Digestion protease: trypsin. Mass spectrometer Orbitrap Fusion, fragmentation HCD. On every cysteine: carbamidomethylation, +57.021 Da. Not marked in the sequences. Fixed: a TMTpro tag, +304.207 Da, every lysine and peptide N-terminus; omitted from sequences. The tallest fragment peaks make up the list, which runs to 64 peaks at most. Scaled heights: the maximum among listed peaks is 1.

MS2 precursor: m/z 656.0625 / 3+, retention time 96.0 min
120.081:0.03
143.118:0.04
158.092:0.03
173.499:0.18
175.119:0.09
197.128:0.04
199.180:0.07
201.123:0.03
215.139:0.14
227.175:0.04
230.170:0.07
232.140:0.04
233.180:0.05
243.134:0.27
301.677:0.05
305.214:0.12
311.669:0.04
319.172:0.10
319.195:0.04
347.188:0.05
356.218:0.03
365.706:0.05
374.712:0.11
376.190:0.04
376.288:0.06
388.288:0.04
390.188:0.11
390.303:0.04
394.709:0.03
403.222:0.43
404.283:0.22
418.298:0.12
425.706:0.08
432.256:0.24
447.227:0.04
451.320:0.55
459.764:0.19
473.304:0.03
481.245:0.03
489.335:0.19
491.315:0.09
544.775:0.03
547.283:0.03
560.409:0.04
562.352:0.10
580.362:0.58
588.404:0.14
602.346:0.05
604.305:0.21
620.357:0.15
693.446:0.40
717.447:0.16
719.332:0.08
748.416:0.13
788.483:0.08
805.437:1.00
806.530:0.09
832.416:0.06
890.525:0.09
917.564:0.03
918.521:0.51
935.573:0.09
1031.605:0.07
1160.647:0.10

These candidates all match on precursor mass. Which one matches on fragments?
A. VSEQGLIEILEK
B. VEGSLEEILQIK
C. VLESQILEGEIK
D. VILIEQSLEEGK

VSEQGLIEILEK, choice A. Series b and y, matched ions: 13 for A, 2 for B, 3 for C and 3 for D.

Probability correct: 99%
Peak identities:
199.180 → int(LI-CO)
215.139 → int(IE-CO)
227.175 → int(LI)
243.134 → int(IE)
305.214 → cleaved tag
356.218 → int(LIE)
376.288 → a1+
404.283 → b1+
451.320 → y1+
473.304 → b2-H2O+
491.315 → b2+
562.352 → y2-H2O+
580.362 → y2+
602.346 → b3-H2O+
620.357 → b3+
693.446 → y3+
748.416 → b4+
805.437 → b5+
806.530 → y4+
890.525 → a6+
917.564 → y5-H2O+
918.521 → b6+
935.573 → y5+
1031.605 → b7+
1160.647 → b8+